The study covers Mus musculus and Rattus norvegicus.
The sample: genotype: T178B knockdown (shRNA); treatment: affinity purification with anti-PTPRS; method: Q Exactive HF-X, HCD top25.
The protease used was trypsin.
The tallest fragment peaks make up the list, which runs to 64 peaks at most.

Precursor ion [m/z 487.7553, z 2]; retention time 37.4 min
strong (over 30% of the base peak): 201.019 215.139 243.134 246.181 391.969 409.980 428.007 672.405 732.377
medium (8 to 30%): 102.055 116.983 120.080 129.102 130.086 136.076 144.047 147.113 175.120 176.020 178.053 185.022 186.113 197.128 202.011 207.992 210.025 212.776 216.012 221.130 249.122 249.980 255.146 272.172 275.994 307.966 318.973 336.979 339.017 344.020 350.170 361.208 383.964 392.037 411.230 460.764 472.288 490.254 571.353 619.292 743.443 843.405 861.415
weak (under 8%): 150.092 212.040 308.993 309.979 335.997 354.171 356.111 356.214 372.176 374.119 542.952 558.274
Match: LELEEDVK
ID confidence: near certain
Elemental formula: C42H71N9O17
Monoisotopic mass: 973.4968 Da
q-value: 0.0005
Precursor neutral mass: 973.496 Da
Order not shown by the fragments: none
Matched peaks:
m/z 102.055: immonium E
m/z 129.102: y(1)-H2O+
m/z 130.086: y(1)-NH3+
m/z 147.113: y(1)+
m/z 215.139: a(2)+
m/z 243.134: b(2)+
m/z 246.181: y(2)+
m/z 356.111: int. EED-H2O
m/z 356.214: b(3)+
m/z 361.208: y(3)+
m/z 372.176: int. ELE
m/z 374.119: int. EED
m/z 490.254: y(4)+
m/z 619.292: y(5)+
m/z 732.377: y(6)+
m/z 843.405: y(7)-H2O+
m/z 861.415: y(7)+